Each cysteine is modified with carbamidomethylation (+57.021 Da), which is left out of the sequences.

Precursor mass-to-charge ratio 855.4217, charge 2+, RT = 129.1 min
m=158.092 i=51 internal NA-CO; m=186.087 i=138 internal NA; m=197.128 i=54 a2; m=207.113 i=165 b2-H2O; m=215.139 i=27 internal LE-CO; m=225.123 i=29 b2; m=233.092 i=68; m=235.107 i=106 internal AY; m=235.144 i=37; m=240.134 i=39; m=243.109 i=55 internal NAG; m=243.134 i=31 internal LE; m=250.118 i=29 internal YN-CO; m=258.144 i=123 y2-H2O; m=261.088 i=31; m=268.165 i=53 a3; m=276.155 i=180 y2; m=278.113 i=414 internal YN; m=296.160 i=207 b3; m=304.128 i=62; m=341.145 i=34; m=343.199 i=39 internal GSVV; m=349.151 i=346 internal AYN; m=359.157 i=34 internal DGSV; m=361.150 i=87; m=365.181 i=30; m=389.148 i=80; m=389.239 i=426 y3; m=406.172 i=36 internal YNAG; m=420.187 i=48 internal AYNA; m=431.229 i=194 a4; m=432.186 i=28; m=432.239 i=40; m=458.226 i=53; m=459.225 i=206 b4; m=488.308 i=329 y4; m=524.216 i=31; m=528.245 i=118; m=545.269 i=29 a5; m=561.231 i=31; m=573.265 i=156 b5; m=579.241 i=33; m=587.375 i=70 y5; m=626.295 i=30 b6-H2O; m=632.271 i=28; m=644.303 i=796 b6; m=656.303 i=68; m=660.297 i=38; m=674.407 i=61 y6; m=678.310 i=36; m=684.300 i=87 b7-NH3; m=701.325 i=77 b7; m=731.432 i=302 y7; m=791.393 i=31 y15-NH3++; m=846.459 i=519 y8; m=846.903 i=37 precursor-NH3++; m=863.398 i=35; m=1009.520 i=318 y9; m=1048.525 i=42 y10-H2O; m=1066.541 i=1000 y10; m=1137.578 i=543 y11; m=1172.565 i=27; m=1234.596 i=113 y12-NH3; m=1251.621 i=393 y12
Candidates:
1. [Gln->pyro-Glu]-QIAYNAGYDGSVVLEK (very high, 99%)
Modifications: cyclisation to pyroglutamate on the N-terminus
Molecular formula: C77H116N18O26
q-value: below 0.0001
Residues the ladder does not order: Q1-I2, E15-K16

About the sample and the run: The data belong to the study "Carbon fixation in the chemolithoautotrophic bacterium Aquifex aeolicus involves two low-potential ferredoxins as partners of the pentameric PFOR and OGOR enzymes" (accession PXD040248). The sample was obtained from Aquifex aeolicus. Proteins were subjected to digestion with trypsin. Run on Q Exactive, fragmented with HCD.